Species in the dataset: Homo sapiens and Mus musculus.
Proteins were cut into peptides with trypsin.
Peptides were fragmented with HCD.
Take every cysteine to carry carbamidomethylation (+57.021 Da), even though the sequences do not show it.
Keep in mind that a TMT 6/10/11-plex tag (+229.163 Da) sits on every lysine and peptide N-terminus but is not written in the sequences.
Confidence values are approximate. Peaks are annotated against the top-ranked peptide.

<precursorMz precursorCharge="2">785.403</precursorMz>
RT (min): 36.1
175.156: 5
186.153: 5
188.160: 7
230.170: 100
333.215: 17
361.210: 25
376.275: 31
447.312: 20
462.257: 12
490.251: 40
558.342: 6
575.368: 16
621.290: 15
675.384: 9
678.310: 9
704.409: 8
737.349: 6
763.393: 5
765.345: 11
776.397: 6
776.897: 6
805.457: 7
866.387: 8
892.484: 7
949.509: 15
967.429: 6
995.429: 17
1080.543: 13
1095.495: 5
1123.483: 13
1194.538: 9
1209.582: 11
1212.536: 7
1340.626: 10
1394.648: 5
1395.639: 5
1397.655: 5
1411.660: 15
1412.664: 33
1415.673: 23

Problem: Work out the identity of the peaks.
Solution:
y1: 376.275
y2: 447.312
y3: 575.368
y4: 704.409
y5: 805.457
y6: 892.484
y7: 949.509
y8: 1080.543
y9: 1209.582
b1: 361.210
b2: 490.251
b3: 621.290
b4: 678.310
b5: 765.345
b6: 866.387
b7: 995.429
b8: 1123.483
b9: 1194.538
y3-NH3: 558.342
a1: 333.215
a2: 462.257
a5: 737.349
a8: 1095.495
precursor-H2O++: 776.397
precursor-NH3++: 776.897
cleaved tag: 230.170

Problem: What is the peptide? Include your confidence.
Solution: MEMGSTEQAK, probability 0.99

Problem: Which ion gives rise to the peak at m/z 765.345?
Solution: The peak at m/z 765.345 comes from b5, that is, the first 5 residues (MEMGS), charge 1+.

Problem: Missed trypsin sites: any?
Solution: No missed sites.

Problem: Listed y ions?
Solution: y1, y2, y3, y4, y5, y6, y7, y8 and y9.

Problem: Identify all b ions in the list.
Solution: b1, b2, b3, b4, b5, b6, b7, b8 and b9.